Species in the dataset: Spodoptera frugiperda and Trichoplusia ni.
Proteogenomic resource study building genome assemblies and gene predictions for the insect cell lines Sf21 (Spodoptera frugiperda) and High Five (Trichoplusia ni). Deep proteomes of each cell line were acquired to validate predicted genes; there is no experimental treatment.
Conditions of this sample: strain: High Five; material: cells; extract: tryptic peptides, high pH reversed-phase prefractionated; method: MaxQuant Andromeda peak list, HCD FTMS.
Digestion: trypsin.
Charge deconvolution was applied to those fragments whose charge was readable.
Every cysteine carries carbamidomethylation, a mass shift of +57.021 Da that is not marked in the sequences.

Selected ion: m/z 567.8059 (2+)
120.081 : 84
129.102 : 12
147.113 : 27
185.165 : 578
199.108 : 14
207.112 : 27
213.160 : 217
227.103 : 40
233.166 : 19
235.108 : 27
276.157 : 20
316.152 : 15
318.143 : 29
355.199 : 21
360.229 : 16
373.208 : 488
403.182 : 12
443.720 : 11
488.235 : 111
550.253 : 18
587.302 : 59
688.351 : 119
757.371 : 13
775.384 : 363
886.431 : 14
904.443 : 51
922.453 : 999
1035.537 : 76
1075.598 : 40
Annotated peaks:
147.113,y1
276.157,y2
373.208,y3
488.235,y4
587.302,y5
688.351,y6
775.384,y7
922.453,y8
1035.537,y9
213.160,b2
360.229,b3
129.102,y1-H2O
355.199,y3-H2O
757.371,y7-H2O
904.443,y8-H2O
185.165,a2
199.108,int. PE-CO
207.112,int. FS-CO
227.103,int. PE
235.108,int. FS
316.152,int. TVD
403.182,int. STVD
120.081,Imm-F
Candidate peptides:
#1 VIFSTVDPEK: almost certain
Mods: none; Mass error: +0.4 ppm; Intensity explained: 96%; Cleavages seen: 9 of 9; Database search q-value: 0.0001; Organism: Trichoplusia ni; Neutral mass: 1133.597 Da